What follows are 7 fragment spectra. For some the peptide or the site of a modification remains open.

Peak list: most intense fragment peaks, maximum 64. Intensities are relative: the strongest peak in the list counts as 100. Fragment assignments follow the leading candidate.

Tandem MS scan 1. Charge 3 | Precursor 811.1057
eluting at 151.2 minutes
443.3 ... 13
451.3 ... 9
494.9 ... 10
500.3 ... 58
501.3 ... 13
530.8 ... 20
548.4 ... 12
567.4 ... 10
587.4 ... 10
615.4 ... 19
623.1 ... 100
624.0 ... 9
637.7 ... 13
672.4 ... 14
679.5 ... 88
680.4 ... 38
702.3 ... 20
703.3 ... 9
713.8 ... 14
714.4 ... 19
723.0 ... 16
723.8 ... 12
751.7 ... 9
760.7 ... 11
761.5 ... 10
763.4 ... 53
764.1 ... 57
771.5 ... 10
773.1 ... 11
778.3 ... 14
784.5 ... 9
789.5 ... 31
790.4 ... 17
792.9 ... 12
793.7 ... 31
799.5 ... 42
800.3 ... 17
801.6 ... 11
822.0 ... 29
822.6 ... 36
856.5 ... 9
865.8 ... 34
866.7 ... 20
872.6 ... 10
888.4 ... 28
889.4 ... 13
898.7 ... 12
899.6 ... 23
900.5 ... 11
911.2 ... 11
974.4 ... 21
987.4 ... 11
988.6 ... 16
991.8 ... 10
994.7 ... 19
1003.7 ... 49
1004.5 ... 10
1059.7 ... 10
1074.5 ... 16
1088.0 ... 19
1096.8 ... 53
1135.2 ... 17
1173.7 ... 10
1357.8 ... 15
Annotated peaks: y4 at 443.3, y5 at 500.3, y6 at 615.4, y7 at 702.3, y8 at 789.5, y9 at 888.4, y10 at 987.4, y11 at 1074.5, b7 at 988.6, b8 at 1059.7, b9 at 1173.7, b10++ at 623.1, b11 at 1357.8, b11++ at 679.5, b14++ at 822.0, b15++ at 865.8, b13-H2O++ at 763.4, b15-H2O++ at 856.5, a3 at 548.4, y5 isotope at 501.3, y7 isotope at 703.3, y8 isotope at 790.4, y9 isotope at 889.4
ID: (tmtpro)-LSAVEAIANAISVVSSN(deam)GPGNR
Reliability: fairly confident, 95%

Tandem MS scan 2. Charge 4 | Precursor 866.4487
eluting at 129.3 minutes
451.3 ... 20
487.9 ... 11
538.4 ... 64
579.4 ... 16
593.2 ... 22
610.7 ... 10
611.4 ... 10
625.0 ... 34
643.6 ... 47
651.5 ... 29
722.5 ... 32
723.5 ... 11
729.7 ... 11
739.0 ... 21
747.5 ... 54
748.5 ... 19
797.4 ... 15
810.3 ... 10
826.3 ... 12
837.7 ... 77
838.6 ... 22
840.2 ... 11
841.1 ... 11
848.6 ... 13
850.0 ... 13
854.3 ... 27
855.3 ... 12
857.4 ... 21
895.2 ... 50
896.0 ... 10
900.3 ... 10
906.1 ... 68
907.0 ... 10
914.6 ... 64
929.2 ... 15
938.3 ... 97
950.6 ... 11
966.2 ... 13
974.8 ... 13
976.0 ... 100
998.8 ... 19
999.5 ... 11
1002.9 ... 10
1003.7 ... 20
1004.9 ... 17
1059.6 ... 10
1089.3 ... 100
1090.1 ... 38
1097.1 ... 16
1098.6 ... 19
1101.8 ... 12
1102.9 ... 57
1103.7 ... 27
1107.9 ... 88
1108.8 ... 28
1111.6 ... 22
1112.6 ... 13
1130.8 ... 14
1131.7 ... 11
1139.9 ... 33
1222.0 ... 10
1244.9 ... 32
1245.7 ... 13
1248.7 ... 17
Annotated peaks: y1 at 451.3, y2 at 538.4, y3 at 651.5, y4 at 722.5, y6++ at 487.9, y9++ at 643.6, y18++ at 1107.9, y22+++ at 906.1, b4 at 747.5, b7 at 1111.6, b8 at 1248.7, b8++ at 625.0, b17++ at 1089.3, b18++ at 1139.9, b20++ at 1244.9, y14++ or b13++ at 895.2, y4 isotope at 723.5, b4 isotope at 748.5, b7 isotope at 1112.6
ID: (tmtpro)-TLLDFGC(cam)HPSLQDSEGDTPLHDAISK(tmtpro) at M+1
Reliability: fairly confident, 85%
Alternatives: (tmtpro)-TLLDFGC(cam)HPSLQ(deam)DSEGDTPLHDAISK(tmtpro) (doubtful, 15%)
A deamidated peptide is hard to tell from a heavier isotope of the unmodified one.

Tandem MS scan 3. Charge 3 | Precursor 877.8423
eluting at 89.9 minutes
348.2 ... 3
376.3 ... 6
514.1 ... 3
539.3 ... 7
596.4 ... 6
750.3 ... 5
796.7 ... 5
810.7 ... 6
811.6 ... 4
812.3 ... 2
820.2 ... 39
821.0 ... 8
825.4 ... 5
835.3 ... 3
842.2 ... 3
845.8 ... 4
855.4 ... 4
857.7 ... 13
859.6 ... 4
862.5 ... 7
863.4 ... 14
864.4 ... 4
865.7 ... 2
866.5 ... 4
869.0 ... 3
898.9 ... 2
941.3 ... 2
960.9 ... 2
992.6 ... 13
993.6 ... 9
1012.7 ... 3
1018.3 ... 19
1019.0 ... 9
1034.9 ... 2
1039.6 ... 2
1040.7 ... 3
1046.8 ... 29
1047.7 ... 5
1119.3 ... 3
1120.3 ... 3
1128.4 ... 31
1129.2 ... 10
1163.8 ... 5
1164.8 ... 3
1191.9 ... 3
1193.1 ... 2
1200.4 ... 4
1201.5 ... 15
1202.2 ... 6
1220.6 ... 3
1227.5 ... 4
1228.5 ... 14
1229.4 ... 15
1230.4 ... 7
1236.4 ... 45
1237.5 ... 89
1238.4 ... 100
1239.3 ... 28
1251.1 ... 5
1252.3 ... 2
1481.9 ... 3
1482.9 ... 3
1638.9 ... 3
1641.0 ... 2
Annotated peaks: y9 at 1638.9, y9++ at 820.2, y11++ at 941.3, y13++ at 1018.3, y14++ at 1046.8, y15++ at 1128.4, b1 at 376.3, b2 at 539.3, b3 at 596.4, b5 at 750.3, b6 at 863.4, b7 at 992.6, b14++ at 1012.7, b15++ at 1228.5, a1 at 348.2, b6 isotope at 864.4, b7 isotope at 993.6
ID: (tmtpro)-AYGPGIEPTGNMVK(tmtpro)K(tmtpro)R at M+1
Reliability: confident, 98%

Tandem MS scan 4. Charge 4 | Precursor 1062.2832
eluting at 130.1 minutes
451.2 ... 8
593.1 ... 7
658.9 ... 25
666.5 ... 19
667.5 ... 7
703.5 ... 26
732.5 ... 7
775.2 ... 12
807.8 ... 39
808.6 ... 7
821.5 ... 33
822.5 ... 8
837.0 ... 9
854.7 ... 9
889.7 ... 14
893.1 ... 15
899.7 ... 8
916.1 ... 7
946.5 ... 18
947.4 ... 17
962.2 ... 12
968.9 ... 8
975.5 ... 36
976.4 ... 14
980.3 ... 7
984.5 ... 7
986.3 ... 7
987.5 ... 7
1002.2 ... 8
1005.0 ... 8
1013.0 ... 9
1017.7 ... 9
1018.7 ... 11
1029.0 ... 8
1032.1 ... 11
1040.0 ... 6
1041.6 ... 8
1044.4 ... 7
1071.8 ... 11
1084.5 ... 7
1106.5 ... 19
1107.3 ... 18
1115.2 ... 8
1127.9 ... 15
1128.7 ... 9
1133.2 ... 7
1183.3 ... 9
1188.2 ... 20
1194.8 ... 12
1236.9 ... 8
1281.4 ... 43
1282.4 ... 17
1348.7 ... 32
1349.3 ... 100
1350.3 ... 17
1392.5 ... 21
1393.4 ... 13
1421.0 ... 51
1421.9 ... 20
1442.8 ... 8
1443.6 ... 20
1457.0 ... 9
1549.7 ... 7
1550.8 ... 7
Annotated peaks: y1 at 451.2, y3 at 666.5, y15++ at 986.3, y18++ at 1127.9, y22++ at 1348.7, y23++ at 1392.5, y24++ at 1421.0, b5 at 821.5, b13 at 1549.7, b18++ at 1040.0, b21++ at 1194.8, y19-H2O++ at 1183.3, a8 at 1106.5, b4-NH3 or b11++ at 703.5, y3 isotope at 667.5, b5 isotope at 822.5, b13 isotope at 1550.8
ID: (tmtpro)-SAQETPESSLAGSPDTESPVLVNDYEAESGNISQK(tmtpro) at M+1
Reliability: tentative, 45%
Alternatives: (tmtpro)-SAQETPESSLAGSPDTESPVLVN(deam)DYEAESGNISQK(tmtpro) (doubtful, 30%); (tmtpro)-SAQETPESSLAGSPDTESPVLVNDYEAESGN(deam)ISQK(tmtpro) (doubtful, 10%)
A deamidated peptide is hard to tell from a heavier isotope of the unmodified one.

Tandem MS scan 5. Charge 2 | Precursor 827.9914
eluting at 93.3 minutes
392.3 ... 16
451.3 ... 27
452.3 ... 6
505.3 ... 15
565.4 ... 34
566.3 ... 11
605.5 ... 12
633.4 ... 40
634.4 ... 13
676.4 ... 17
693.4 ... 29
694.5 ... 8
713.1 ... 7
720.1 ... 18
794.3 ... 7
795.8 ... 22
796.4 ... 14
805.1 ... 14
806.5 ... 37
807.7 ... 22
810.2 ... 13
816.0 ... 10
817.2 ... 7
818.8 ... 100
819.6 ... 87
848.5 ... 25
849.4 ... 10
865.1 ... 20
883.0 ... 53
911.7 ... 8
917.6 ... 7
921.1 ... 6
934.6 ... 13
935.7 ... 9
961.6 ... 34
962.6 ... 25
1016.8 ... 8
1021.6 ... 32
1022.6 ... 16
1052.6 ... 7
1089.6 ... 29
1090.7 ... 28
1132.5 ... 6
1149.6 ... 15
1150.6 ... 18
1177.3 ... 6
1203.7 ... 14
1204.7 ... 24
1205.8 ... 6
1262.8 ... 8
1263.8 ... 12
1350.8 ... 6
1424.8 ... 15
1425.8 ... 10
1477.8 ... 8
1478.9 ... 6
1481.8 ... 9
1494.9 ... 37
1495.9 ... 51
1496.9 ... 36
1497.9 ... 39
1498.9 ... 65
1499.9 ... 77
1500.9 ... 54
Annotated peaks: y1 at 451.3, y2 at 565.4, y3 at 693.4, y4 at 806.5, y5 at 934.6, y6 at 1021.6, y7 at 1149.6, y8 at 1262.8, b1 at 392.3, b2 at 505.3, b3 at 633.4, b5 at 848.5, b6 at 961.6, b7 at 1089.6, b8 at 1203.7, y3-NH3 at 676.4, y5-NH3 at 917.6, y7-NH3 at 1132.5, a3 at 605.5, prec-H2O++ at 818.8, y1 isotope at 452.3, y2 isotope at 566.3, b3 isotope at 634.4, y3 isotope at 694.5, y4 isotope at 807.7, b5 isotope at 849.4, y5 isotope at 935.7, b6 isotope at 962.6, y6 isotope at 1022.6
ID: (tmtpro)-SLQSQLQNK(tmtpro) at M+1
Reliability: confident, 98%

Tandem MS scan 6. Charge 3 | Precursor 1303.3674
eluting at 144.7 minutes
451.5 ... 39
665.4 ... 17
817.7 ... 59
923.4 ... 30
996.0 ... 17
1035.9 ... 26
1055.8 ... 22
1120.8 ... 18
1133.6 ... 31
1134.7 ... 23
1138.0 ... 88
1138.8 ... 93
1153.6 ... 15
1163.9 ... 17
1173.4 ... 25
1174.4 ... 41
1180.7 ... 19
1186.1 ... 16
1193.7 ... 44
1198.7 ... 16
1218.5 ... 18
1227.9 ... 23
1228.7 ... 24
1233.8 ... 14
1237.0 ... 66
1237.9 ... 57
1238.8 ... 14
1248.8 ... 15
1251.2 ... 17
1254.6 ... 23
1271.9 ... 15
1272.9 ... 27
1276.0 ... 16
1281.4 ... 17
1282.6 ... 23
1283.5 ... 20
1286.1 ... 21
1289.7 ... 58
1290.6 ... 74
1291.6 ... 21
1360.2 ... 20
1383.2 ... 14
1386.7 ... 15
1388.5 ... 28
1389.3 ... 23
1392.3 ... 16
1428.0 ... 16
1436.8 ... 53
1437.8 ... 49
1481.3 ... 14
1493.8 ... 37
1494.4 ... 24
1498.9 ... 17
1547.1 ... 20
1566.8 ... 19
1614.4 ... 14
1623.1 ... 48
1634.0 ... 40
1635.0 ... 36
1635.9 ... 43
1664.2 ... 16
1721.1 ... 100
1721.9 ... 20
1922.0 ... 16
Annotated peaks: y1 at 451.5, y3 at 665.4, y11 at 1634.0, y11++ at 817.7, y12 at 1721.1, y20++ at 1237.0, y22++ at 1360.2, y23++ at 1388.5, y25++ at 1493.8, b6 at 923.4, b8 at 1133.6, b10 at 1289.7, b11 at 1436.8, y20-H2O++ at 1227.9, y18++ or b20++ at 1138.0, b8 isotope at 1134.7, b11 isotope at 1437.8, y12 isotope at 1721.9
ID: (tmtpro)-ETN(deam)GSEPLGVFPTQGTPVASLDLEQEQLTIK(tmtpro)
Reliability: leaning, 75%
Alternatives: something else (doubtful, 25%)

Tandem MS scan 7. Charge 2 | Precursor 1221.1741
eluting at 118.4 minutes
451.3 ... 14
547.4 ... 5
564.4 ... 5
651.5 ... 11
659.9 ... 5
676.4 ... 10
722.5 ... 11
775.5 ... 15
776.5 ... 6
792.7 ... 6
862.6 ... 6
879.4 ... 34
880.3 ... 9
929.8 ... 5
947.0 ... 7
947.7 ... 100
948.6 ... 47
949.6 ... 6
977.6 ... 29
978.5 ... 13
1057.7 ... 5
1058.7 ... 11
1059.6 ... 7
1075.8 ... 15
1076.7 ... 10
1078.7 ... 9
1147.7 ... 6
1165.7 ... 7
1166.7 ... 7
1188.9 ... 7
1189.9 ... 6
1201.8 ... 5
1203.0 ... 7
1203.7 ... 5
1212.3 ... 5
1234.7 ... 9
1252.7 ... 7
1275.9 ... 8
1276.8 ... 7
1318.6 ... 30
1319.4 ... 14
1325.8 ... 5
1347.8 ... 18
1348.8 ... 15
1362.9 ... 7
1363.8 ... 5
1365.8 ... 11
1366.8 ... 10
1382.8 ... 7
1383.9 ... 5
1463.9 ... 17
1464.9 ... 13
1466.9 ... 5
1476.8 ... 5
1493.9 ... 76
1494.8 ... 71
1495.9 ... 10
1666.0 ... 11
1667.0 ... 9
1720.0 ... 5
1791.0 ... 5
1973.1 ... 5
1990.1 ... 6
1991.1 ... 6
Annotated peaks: y1 at 451.3, y2 at 564.4, y3 at 651.5, y4 at 722.5, y6 at 947.7, y7 at 1075.8, y8 at 1188.9, y9 at 1275.9, y10 at 1362.9, y11 at 1463.9, y13 at 1666.0, b3 at 676.4, b4 at 775.5, b5 at 862.6, b6 at 977.6, b7 at 1078.7, b8 at 1165.7, b9 at 1252.7, b10 at 1365.8, b11 at 1493.9, b16 at 1990.1, y7-H2O at 1057.7, y7-NH3 at 1058.7, b8-H2O at 1147.7, b9-H2O at 1234.7, b10-H2O at 1347.8, b11-NH3 at 1476.8, b16-NH3 at 1973.1, b4 isotope at 776.5, y6 isotope at 948.6, b6 isotope at 978.5, y7-NH3 isotope at 1059.6, y7 isotope at 1076.7, b8 isotope at 1166.7, y8 isotope at 1189.9, y9 isotope at 1276.8, b10-H2O isotope at 1348.8, y10 isotope at 1363.8, b10 isotope at 1366.8, y11 isotope at 1464.9, b11 isotope at 1494.8, y13 isotope at 1667.0, b16 isotope at 1991.1
ID: (tmtpro)-IEEVSDTSSLQPQASLK(tmtpro) at M+1
Reliability: tentative, 40%
Alternatives: (tmtpro)-IEEVSDTSSLQPQ(deam)ASLK(tmtpro) (doubtful, 35%); (tmtpro)-IEEVSDTSSLQ(deam)PQASLK(tmtpro) (doubtful, 20%)
A deamidated peptide is hard to tell from a heavier isotope of the unmodified one.

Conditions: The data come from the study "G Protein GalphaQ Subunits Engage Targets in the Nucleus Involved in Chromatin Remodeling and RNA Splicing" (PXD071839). Biological source: Homo sapiens. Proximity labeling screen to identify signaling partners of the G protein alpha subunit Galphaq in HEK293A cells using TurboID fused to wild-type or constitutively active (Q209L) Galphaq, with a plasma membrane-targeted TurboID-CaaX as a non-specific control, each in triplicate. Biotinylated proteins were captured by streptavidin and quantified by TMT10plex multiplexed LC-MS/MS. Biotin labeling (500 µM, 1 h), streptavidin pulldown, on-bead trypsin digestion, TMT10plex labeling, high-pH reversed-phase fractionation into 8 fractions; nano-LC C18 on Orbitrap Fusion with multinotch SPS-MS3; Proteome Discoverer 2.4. Sample details: strain: HEK293A; material: cells; extract: streptavidin pulldown of biotinylated proteins; multiplexed conditions: Galphaq(Q209L)-TurboID, Galphaq(wild type)-TurboID, TurboID-CaaX control. Cleavage enzyme: trypsin. MS/MS on Orbitrap Fusion, fragmentation by CID. Fragment m/z values are accurate only to about 0.5.